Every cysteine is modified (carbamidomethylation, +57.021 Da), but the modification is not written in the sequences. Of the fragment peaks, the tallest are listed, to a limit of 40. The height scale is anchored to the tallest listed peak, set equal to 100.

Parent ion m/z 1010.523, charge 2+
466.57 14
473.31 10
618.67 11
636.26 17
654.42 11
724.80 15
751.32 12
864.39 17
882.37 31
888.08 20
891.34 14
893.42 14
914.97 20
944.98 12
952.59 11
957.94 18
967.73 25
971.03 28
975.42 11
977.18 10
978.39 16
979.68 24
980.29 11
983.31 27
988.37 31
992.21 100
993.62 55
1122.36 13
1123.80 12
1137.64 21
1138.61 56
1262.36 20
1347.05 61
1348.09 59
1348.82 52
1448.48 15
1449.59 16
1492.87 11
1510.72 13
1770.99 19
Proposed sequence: TPTLASTPIPPM[+15.9949]SEAPYPK[+6.0201]
Conf.: 0.90
Theoretical neutral mass: 2019.0330 Da
Bonds covered: 6 of 18
Source protein: Nestin (Nes, Q6P5H2)
Taxon: Mus musculus
Order not shown by the fragments: T1-S6, P8-I9, P11-A15, P16-Y17, P18-K19
Matched peaks: y10 at 1138.61 | y12 at 1348.82 | b9 at 882.37 | b10 at 979.68 | b17 at 1770.99 | y13 at 1449.59 | b15 at 1510.72 | b8-H2O at 751.32 | b15-H2O at 1492.87 | b7-H2O at 654.42

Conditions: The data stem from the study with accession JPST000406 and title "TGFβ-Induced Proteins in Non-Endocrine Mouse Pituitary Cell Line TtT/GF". The sample was taken from Mus musculus. Digestion of the proteins employed trypsin. Data were collected on LTQ Orbitrap. The fragment scans are low resolution (about ±0.5 m/z).